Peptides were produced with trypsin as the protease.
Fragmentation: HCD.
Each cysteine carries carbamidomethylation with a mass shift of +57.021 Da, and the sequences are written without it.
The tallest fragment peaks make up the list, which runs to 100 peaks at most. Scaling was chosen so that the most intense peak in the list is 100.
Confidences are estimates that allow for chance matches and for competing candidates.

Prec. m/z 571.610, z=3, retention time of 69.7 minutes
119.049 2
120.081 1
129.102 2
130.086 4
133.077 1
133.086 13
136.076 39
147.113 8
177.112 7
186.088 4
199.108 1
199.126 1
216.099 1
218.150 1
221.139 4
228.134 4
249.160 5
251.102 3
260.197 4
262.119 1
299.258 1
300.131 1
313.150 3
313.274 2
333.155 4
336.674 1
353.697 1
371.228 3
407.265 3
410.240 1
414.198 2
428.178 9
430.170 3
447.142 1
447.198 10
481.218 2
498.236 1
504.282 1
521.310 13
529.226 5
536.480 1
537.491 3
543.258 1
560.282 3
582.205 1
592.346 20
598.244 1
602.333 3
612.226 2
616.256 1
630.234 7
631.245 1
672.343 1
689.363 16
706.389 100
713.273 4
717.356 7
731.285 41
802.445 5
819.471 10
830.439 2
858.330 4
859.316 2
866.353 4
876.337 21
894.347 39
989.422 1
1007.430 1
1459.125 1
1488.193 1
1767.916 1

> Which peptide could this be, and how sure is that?
  TPSQDSDYINANFIK [99%]

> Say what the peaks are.
120.081 (imm(F)); 129.102 (y1-H2O); 130.086 (y1-NH3); 136.076 (imm(Y)); 147.113 (y1); 186.088 (int(NA)); 199.108 (b2); 216.099 (int(SQ)); 228.134 (int(IN)); 260.197 (y2); 262.119 (int(NF)); 300.131 (int(NAN)); 313.150 (int(PSQ)); 333.155 (int(ANF)); 353.697 (y6²⁺); 407.265 (y3); 410.240 (y7²⁺); 414.198 (b4); 428.178 (int(PSQD)); 447.198 (int(NANF)); 504.282 (y4-NH3); 521.310 (y4); 529.226 (b5); 592.346 (y5); 598.244 (b6-H2O); 616.256 (b6); 630.234 (int(PSQDSD)); 689.363 (y6-NH3); 706.389 (y6); 713.273 (b7-H2O); 731.285 (b7); 802.445 (y7-NH3); 819.471 (y7); 866.353 (a8); 876.337 (b8-H2O); 894.347 (b8); 989.422 (b9-H2O); 1007.430 (b9)

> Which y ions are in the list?
y1, y2, y3, y4, y5, y6 and y7.